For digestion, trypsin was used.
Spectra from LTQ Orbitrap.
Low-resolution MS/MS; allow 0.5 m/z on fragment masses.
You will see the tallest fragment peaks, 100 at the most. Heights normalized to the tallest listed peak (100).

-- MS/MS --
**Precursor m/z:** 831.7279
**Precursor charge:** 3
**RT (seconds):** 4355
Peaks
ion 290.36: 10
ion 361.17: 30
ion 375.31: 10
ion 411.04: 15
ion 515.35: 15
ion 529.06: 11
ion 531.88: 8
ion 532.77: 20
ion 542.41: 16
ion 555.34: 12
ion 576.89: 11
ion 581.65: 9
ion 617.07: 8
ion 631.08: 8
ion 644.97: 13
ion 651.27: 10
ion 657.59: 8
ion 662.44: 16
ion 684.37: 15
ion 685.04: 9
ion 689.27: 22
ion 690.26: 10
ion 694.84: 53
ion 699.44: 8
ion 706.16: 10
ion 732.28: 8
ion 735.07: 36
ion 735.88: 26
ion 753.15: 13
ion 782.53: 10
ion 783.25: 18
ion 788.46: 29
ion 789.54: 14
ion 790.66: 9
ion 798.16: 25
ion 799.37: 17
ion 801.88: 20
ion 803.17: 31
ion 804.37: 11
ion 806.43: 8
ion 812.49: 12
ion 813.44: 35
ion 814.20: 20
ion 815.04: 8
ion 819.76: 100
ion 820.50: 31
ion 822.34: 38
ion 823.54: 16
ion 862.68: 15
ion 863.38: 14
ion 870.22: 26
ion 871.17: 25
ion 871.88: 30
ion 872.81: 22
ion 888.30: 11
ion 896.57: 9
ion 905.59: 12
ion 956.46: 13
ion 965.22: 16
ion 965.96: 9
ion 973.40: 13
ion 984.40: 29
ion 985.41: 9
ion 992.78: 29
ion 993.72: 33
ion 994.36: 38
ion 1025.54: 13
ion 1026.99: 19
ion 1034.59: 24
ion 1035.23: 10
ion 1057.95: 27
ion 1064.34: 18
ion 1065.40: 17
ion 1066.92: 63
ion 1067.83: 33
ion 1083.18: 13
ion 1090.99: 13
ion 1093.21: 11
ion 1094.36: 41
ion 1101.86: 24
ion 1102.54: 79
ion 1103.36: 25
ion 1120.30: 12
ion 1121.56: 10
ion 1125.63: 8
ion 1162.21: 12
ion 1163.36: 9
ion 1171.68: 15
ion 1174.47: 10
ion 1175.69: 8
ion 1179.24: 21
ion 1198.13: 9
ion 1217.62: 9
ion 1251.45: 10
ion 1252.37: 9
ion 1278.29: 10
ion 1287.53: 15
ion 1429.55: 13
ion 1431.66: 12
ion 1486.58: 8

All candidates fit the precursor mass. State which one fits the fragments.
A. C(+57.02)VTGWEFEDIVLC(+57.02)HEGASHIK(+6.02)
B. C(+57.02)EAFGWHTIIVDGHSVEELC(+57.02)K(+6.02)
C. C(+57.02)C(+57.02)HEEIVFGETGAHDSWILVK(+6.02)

Answer: B
Match counts for b and y ions: 3 for A, 25 for B and 7 for C.

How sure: confident, 99%
Identified fragments: 361.17 -> b3, 555.34 -> y4, 684.37 -> y5, 735.07 -> b13-H2O^2, 753.15 -> y13^2, 783.25 -> y6, 812.49 -> b14^2, 871.88 -> y15^2, 888.30 -> b7, 905.59 -> b16^2, 965.22 -> y16^2, 993.72 -> y17^2, 1034.59 -> b18^2, 1066.92 -> y18^2, 1090.99 -> b19^2, 1102.54 -> b9 or y19^2, 1429.55 -> b12, 1486.58 -> b13